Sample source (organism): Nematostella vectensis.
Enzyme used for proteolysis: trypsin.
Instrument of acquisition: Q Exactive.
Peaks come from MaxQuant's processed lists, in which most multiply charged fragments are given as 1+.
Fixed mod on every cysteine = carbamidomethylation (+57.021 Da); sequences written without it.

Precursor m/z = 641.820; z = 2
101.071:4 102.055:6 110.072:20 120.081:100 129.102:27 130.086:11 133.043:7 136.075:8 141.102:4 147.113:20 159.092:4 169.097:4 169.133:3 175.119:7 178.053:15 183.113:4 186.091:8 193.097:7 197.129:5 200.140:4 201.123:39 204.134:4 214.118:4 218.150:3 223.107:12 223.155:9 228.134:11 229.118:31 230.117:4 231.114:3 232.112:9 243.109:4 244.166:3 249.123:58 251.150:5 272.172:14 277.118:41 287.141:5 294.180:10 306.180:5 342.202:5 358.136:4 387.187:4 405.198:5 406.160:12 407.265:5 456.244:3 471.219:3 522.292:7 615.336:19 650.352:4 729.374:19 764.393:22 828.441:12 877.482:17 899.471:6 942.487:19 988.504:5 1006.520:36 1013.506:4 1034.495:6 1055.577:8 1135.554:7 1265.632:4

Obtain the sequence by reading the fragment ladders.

At charge 2+, a precursor m/z of 641.820 gives a neutral mass of 1281.625 Da.

The y ions, taken from the C-terminus, build up from water plus a proton (19.018):
y1 147.113: +128.095 = K
y2 294.180: +147.067 = F
y3 407.265: +113.085 = L/I
y4 522.292: +115.027 = D
y5 650.352: +128.060 = Q
y6 764.393: +114.041 = N
y7 877.482: +113.089 = L/I
y8 1006.520: +129.038 = E
y9 1135.554: +129.034 = E
The gap from the last y ion to the whole peptide (MH+) is 147.08, which corresponds to F

The b series is read from the N-terminus and starts from a proton (1.007):
b2 277.118: +276.111 = a gap (could be E + F, in either order)
b3 406.160: +129.042 = E

The matching peptide is FEELNQDLFK; 1281.624 Da is its calculated mass. The ladders do not distinguish L from I.

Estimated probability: 0.99
Labelled peaks: 101.071 imm Q | 102.055 imm E | 120.081 imm F | 129.102 y1-H2O | 130.086 y1-NH3 | 147.113 y1 | 200.140 internal LN-CO | 201.123 internal DL-CO | 228.134 internal LN | 229.118 internal DL | 243.109 internal NQ | 249.123 a2 | 277.118 b2 | 294.180 y2 | 358.136 internal NQD | 406.160 b3 | 407.265 y3 | 471.219 internal LNQD | 522.292 y4 | 650.352 y5 | 764.393 y6 | 877.482 y7 | 988.504 y8-H2O | 1006.520 y8 | 1135.554 y9